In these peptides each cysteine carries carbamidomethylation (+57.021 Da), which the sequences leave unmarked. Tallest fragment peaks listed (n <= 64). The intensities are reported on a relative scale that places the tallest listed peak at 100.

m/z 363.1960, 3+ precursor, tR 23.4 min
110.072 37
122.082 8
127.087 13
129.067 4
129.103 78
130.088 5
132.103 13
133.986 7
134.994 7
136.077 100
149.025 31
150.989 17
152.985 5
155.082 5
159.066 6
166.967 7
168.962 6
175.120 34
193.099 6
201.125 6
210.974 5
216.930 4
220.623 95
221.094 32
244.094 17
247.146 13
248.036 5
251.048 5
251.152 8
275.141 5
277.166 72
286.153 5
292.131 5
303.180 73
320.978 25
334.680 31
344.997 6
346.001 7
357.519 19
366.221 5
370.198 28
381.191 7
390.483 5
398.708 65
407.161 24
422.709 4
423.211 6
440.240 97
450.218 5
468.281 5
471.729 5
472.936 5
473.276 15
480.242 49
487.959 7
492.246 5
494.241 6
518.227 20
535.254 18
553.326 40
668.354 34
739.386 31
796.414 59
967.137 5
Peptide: KYGADIHQR
P(correct): 0.99
Competing matches: none in contention
PTMs: none
Elemental formula: C47H74N16O14
Monoisotopic mass: 1086.5570 Da
From protein: Protein phosphatase 1 regulatory subunit 27 (PPP1R27, Q86WC6)
Location: 85-93
Organism: Homo sapiens
Order not fixed by the main ion series: none
Interpreted peaks:
m/z 175.120: y1
m/z 303.180: y2
m/z 440.240: y3
m/z 220.623: y3^2
m/z 553.326: y4
m/z 277.166: y4^2
m/z 668.354: y5
m/z 334.680: y5^2
m/z 739.386: y6
m/z 370.198: y6^2
m/z 796.414: y7
m/z 398.708: y7^2
m/z 480.242: y8^2
m/z 535.254: b5
m/z 286.153: y2-NH3
m/z 423.211: y3-NH3
m/z 471.729: y8-NH3^2
m/z 275.141: b2-NH3
m/z 518.227: b5-NH3
m/z 357.519: p-NH3^3
m/z 129.067: int(GA)
m/z 193.099: int(YG-CO)
m/z 221.094: int(YG)
m/z 244.094: int(GAD)
m/z 251.152: int(IH)
m/z 292.131: int(YGA)
m/z 407.161: int(YGAD)
m/z 494.241: int(DIHQ)
m/z 110.072: imm(H)
m/z 136.077: imm(Y)

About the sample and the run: The sample was taken from Homo sapiens. Fragmentation was carried out by HCD.